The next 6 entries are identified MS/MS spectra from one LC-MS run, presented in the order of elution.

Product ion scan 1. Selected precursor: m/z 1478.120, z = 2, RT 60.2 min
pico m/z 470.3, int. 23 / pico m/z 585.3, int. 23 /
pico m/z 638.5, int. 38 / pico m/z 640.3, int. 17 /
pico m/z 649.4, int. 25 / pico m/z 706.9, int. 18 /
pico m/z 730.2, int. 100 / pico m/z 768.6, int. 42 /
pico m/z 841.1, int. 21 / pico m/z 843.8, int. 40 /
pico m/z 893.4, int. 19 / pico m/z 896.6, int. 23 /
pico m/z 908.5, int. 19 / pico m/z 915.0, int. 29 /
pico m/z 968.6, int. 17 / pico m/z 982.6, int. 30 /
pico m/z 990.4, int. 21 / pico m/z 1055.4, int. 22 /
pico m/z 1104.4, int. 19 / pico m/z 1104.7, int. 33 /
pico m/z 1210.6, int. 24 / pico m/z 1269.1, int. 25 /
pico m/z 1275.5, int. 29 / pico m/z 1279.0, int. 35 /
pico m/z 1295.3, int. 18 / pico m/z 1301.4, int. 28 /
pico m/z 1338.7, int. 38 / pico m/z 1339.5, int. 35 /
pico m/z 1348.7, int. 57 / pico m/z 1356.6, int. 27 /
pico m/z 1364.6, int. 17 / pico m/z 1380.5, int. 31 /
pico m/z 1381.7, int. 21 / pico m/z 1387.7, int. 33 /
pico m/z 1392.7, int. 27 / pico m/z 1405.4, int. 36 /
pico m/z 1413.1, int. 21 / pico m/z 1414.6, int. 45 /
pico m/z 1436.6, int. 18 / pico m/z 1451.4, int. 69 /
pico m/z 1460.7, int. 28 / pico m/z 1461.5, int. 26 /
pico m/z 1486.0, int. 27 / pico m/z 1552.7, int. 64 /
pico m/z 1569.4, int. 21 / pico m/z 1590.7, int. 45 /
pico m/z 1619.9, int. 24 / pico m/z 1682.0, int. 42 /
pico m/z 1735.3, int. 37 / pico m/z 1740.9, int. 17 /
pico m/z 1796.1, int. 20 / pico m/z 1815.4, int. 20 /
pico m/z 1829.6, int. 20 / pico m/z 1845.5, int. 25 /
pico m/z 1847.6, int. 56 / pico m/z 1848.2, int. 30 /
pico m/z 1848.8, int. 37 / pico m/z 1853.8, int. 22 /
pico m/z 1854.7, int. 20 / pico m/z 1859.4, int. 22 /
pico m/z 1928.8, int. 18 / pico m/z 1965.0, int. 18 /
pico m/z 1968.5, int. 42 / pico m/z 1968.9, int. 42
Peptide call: LNKPADEPAGDNDVDEGDDEEPEKDEL, high
Interpreted peaks:
y6 730.2
y16 1847.6
b7 768.6
y11 1275.5
a9 908.5
b14 1436.6
y25(2+) 1364.6

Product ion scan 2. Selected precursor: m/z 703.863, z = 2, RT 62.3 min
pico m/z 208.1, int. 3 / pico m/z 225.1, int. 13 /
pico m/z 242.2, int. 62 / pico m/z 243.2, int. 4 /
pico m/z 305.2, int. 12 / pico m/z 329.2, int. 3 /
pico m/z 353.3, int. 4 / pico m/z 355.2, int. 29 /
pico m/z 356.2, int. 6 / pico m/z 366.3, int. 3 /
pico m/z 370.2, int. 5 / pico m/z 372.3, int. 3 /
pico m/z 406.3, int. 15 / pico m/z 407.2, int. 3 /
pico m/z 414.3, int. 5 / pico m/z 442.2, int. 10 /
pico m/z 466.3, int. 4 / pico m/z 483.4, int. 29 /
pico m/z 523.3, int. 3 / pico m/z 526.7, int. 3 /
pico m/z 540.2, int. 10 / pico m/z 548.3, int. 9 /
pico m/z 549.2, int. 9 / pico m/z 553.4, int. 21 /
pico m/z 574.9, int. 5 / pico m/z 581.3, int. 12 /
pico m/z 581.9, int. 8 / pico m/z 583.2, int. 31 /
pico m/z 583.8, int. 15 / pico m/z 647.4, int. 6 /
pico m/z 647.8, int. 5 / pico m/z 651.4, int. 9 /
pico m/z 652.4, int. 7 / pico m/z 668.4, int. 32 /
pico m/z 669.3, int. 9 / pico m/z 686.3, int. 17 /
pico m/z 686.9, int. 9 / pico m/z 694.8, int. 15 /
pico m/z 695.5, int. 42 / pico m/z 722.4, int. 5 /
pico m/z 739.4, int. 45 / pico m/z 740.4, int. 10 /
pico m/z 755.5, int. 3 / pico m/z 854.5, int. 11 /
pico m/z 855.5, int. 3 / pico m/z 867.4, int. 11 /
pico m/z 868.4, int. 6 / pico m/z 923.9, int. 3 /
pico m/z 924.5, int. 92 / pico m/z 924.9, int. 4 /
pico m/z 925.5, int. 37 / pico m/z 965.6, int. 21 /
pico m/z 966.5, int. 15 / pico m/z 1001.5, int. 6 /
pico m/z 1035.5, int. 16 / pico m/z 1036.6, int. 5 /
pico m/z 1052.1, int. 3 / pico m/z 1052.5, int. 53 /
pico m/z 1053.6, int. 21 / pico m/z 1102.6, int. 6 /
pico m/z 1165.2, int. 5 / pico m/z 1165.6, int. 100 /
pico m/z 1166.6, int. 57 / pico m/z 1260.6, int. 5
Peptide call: LQLQGQADFTGTK, very high
Interpreted peaks:
y11 1165.6
y9 924.5
b2 242.2
y11 M+1 1166.6
y10 1052.5
y7 739.4
y6 or b6 668.4
y11(2+) 583.2
b4 483.4
b3 355.2
y5 553.4
y10 M+1 1053.6
y10-17 1035.5
precursor-18(2+) 694.8
y4 406.3
b2-17 225.1
y3 305.2
y8 867.4
b8 854.5
b5 540.2
y7 M+1 740.4
b9 1001.5
b10 1102.6
y8 M+1 868.4
y12(2+) 647.4
b3 M+1 356.2
y7(2+) 370.2
y10-17 M+1 1036.6
b12 1260.6
b4-17 466.3
y10(2+) 526.7
y4 M+1 407.2
b8 M+1 855.5
b5-17 523.3

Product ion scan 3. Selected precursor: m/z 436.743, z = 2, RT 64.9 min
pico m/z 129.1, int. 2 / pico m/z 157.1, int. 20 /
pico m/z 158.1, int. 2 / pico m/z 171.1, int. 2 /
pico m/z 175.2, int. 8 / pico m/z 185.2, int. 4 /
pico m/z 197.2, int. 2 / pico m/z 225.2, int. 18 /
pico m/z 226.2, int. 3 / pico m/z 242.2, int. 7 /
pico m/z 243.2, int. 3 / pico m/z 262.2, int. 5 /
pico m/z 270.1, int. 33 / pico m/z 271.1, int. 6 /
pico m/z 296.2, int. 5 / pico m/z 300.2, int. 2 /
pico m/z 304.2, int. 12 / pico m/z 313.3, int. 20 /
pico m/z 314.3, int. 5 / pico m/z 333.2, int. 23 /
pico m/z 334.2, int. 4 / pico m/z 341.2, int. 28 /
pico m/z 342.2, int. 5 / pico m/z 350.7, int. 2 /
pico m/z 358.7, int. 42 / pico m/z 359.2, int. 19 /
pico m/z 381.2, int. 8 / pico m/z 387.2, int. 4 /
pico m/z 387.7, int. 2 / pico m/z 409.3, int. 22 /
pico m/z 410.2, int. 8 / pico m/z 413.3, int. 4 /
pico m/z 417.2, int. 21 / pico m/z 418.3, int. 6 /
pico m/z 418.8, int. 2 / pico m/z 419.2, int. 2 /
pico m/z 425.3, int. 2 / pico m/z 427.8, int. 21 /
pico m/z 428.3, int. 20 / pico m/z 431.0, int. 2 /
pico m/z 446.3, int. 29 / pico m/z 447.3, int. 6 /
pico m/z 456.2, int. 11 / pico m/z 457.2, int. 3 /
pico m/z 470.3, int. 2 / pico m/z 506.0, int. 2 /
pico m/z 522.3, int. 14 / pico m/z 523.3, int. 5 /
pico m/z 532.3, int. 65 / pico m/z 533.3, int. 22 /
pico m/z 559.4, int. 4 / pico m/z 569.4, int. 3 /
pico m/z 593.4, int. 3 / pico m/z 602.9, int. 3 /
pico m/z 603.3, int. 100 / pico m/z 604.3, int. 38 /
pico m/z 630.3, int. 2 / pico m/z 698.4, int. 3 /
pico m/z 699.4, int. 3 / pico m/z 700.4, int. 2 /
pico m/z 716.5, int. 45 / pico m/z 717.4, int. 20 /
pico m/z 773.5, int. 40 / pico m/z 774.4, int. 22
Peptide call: VGLADLER, very high
Interpreted peaks:
y5 603.3
y4 532.3
y6 716.5
y6(2+) 358.7
y7 773.5
y5 M+1 604.3
b3 270.1
b4 341.2
y7 M+1 774.4
y4 M+1 533.3
y3 417.2
precursor-18(2+) 427.8
a4 313.3
y6 M+1 717.4
b2 157.1
y2 304.2
b5 456.2
y1 175.2
a3 242.2
y3 M+1 418.3
b5 M+1 457.2
b7 698.4
b6 569.4
a2 129.1

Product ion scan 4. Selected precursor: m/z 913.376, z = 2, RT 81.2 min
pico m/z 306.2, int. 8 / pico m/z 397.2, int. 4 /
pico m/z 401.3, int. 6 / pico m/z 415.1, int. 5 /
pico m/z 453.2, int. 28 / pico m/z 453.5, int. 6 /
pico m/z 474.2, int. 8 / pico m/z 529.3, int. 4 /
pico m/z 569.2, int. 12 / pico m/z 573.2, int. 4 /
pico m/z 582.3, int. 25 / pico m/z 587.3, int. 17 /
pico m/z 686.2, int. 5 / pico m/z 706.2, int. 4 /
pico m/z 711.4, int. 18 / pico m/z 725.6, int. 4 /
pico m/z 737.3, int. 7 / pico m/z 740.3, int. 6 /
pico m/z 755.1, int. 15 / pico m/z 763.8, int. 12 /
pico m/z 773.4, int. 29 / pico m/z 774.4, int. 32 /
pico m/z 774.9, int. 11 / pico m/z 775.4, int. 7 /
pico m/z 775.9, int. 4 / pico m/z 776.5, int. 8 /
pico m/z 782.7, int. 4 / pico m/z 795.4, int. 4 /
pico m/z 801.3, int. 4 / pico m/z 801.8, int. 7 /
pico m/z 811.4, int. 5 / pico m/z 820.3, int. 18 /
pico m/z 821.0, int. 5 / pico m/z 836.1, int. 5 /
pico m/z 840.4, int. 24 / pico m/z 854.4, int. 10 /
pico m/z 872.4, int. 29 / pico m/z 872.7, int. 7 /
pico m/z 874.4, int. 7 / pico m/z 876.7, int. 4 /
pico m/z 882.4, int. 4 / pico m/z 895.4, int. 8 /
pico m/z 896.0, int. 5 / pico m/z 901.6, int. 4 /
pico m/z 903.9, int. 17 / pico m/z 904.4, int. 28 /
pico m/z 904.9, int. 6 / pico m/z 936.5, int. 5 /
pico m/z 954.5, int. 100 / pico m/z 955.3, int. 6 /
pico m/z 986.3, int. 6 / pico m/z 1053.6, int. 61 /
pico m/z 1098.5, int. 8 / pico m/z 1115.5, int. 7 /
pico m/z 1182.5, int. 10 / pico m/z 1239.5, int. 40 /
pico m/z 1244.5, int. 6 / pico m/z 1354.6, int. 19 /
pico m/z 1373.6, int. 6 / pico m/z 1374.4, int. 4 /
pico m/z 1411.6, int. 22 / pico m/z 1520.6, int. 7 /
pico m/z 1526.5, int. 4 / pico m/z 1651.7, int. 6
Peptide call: ADLDGDGEVNEEEFMR, very high
Interpreted peaks:
y7 954.5
y8 1053.6
y10 1239.5
b8 773.4
b9 872.4
precursor-18(2+) 904.4
y3 453.2
y4 582.3
y6 840.4
y12 1411.6
y11 1354.6
y5 711.4
y14(2+) 820.3
b6 587.3
b6-18 569.2
y13(2+) 763.8
y9 1182.5
b9-18 854.4
y2 306.2
b11-17 1098.5
b11 1115.5
b14 1520.6
b15 1651.7
b10 986.3
b12 1244.5
b13 1373.6
y7 M+1 955.3
b4 415.1
y14-18(2+) 811.4
y7-18 936.5
b4-18 397.2
y12(2+) 706.2
y13 1526.5

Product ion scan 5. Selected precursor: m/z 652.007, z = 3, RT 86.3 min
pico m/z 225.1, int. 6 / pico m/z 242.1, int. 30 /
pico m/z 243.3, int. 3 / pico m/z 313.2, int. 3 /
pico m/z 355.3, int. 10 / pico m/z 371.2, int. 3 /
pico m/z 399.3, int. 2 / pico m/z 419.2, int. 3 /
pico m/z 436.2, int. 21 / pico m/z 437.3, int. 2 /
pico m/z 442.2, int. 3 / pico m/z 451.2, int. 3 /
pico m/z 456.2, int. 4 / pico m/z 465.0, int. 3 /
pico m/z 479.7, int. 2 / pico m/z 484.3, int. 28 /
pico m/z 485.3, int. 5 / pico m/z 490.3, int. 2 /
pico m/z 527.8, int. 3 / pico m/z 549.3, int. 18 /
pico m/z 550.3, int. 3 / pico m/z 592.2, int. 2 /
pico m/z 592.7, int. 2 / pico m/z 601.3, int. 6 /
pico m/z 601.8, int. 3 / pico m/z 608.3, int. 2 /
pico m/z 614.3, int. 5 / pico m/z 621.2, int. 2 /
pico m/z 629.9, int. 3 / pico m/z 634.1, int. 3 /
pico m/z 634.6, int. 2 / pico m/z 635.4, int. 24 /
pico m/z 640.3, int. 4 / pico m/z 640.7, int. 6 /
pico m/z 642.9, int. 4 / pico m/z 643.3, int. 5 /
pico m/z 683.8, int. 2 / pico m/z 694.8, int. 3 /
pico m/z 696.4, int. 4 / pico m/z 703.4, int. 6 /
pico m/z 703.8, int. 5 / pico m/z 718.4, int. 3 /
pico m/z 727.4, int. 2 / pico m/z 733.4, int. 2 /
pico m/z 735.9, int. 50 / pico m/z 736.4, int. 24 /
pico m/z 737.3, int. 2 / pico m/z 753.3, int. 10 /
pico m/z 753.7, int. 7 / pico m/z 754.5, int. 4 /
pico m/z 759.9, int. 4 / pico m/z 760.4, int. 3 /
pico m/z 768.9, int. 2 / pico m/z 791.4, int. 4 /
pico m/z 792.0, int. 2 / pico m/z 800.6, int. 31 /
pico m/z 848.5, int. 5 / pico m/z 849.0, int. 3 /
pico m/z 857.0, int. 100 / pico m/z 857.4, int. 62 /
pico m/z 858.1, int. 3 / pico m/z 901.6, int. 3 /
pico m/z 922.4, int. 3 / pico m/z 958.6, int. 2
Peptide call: IQLEPSKYNQGFIGGFR, high
Interpreted peaks:
y15(2+) 857.0
y13(2+) 735.9
y14(2+) 800.6
b2 242.1
b4 484.3
y4 436.2
y5 549.3
b3 355.3
y7 753.3
b2-17 225.1
b10(2+) 601.3
b12(2+) 703.4
b4 M+1 485.3
y6 696.4
y5 M+1 550.3
b11(2+) 629.9
y4-17 419.2
y4 M+1 437.3

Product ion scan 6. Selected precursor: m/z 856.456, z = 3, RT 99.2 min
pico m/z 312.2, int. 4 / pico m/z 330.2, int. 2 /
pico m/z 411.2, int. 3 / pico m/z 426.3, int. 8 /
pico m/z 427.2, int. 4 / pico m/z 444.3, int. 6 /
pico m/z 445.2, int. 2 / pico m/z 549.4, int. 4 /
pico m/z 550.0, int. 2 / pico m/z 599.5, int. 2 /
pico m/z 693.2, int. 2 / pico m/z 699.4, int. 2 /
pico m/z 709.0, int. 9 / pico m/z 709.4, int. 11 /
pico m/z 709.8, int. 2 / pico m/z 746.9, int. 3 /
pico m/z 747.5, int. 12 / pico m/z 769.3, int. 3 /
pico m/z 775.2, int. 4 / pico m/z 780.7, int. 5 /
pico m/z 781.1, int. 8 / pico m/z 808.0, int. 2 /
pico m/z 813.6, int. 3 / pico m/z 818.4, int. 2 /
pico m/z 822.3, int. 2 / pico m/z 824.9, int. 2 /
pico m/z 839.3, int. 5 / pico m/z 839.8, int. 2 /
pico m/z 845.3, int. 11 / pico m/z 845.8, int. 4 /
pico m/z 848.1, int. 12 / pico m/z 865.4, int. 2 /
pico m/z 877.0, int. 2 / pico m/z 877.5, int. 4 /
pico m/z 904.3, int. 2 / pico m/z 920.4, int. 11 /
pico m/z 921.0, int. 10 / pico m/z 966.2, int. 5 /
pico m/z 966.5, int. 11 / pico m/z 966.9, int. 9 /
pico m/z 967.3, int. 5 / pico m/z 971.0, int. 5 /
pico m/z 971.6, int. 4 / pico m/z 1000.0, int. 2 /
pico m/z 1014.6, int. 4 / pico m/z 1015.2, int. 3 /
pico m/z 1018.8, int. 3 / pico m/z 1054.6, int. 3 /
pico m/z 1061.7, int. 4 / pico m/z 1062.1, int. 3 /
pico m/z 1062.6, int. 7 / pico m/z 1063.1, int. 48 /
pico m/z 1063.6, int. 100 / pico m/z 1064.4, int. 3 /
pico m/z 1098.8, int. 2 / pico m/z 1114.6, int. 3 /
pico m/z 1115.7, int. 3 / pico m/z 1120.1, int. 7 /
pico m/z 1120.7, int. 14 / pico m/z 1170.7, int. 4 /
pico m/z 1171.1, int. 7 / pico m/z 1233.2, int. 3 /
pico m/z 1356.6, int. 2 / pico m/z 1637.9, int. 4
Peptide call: DLTNPSTSQNIEGLPLTQLELKR, high
Interpreted peaks:
y16(2+) 920.4
y19(3+) 709.0
b4-18 426.3
y19(2+) 1062.6
b3-18 312.2
y9(2+) 549.4
b3 330.2

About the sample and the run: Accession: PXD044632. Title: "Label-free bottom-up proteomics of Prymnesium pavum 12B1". The sample was prepared from Prymnesium parvum. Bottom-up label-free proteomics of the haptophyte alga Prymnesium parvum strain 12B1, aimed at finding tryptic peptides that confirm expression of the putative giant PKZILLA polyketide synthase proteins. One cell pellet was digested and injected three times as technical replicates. The sample: strain: 12B1; material: lyophilized cell pellet; extract: tryptic peptides (urea/SDS lysate). The protein sample was treated with trypsin for digestion. Instrument: Orbitrap Fusion, CID. Fragment tolerance: 0.5 m/z.